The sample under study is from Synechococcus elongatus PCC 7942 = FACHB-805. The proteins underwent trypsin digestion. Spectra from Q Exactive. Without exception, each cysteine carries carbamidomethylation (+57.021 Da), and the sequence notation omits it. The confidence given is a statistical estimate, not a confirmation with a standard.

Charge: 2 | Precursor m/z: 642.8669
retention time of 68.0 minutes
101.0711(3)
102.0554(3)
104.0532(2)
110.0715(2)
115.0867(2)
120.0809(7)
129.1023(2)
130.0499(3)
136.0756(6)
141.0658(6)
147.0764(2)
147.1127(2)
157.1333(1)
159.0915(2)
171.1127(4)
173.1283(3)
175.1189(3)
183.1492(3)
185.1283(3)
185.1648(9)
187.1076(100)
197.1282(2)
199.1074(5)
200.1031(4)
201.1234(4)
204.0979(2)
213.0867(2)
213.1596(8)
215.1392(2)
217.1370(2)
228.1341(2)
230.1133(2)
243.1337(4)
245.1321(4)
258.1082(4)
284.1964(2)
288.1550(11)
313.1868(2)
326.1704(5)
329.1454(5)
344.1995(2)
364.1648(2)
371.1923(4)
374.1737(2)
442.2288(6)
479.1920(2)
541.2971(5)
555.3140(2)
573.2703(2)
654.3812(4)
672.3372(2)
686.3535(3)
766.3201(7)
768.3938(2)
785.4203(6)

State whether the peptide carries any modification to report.
None.

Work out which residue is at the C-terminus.
It is alanine (A).

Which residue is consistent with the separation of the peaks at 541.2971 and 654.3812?
The two peaks differ by 113.0841; this matches leucine or isoleucine (L/I), residue mass 113.0841.

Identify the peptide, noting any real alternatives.
VLAQEIMIVTPA
Chance of being right: 0.99

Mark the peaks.
| m/z | ion |
|---|---|
| 101.07 | Imm-Q |
| 102.06 | Imm-E |
| 104.05 | Imm-M |
| 157.13 | internal-LA-CO |
| 171.11 | internal-TP-CO |
| 173.13 | internal-VT-CO |
| 185.13 | internal-LA |
| 185.16 | a2 |
| 187.11 | y2 |
| 199.11 | internal-TP |
| 200.10 | internal-AQ |
| 201.12 | internal-VT |
| 213.16 | b2 |
| 215.14 | internal-EI-CO |
| 217.14 | internal-IM-CO |
| 230.11 | internal-QE-CO |
| 243.13 | internal-EI |
| 245.13 | internal-IM |
| 258.11 | internal-QE |
| 284.20 | b3 |
| 288.16 | y3 |
| 313.19 | internal-LAQ |
| 329.15 | internal-AQE |
| 344.20 | internal-MIV |
| 371.19 | internal-QEI |
| 374.17 | internal-EIM |
| 442.23 | internal-LAQE |
| 541.30 | b5 |
| 654.38 | b6 |
| 768.39 | b7-NH3 |
| 785.42 | b7 |

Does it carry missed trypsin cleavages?
Missed cleavages: none.

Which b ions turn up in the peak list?
b2, b3, b5, b6 and b7.

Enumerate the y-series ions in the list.
y2 and y3.